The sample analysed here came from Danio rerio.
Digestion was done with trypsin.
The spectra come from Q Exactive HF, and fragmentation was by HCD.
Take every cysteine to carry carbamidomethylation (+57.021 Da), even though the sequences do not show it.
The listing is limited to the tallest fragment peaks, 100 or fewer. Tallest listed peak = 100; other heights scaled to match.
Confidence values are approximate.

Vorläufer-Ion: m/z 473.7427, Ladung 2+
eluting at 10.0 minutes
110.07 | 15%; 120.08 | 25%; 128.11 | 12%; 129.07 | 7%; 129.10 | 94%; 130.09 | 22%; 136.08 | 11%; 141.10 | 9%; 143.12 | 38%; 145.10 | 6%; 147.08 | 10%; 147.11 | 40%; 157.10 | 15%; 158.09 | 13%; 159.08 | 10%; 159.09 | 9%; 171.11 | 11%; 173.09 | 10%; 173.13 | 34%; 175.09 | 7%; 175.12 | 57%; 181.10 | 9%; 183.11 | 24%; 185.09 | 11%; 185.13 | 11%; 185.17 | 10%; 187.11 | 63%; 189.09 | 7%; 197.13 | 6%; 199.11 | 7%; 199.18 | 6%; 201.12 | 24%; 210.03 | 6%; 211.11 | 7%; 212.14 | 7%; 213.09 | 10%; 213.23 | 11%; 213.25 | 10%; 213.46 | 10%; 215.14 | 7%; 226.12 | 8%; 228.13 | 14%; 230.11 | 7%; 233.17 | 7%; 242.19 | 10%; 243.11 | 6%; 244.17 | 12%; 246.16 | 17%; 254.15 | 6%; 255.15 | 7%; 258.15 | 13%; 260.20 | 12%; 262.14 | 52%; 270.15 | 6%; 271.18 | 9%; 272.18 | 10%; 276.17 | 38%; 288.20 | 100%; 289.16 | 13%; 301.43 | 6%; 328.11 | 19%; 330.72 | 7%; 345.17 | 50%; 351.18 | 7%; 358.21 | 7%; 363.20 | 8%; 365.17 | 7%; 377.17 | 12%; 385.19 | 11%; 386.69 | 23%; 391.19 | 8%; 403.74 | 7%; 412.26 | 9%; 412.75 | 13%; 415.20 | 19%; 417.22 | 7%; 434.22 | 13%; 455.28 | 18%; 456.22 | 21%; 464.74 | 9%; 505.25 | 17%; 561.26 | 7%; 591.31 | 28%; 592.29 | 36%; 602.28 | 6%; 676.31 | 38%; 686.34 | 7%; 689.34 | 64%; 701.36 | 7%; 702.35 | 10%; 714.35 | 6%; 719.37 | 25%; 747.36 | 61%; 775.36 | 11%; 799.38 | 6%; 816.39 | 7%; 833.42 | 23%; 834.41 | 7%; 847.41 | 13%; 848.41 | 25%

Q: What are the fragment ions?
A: 129.10 a2; 157.10 b2; 158.09 y1-17; 175.12 y1; 258.15 b3; 345.17 y6^2; 386.69 y7-18^2; 415.20 y8-18^2; 434.22 y3; 464.74 precursor-18^2; 505.25 y4; 592.29 y5; 689.34 y6; 847.41 y8

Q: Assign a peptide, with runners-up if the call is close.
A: VGTPSAVCR, 0.99

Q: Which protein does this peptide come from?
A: Dihydropyrimidinase (dpys, B1H1J6), residues 478 to 486.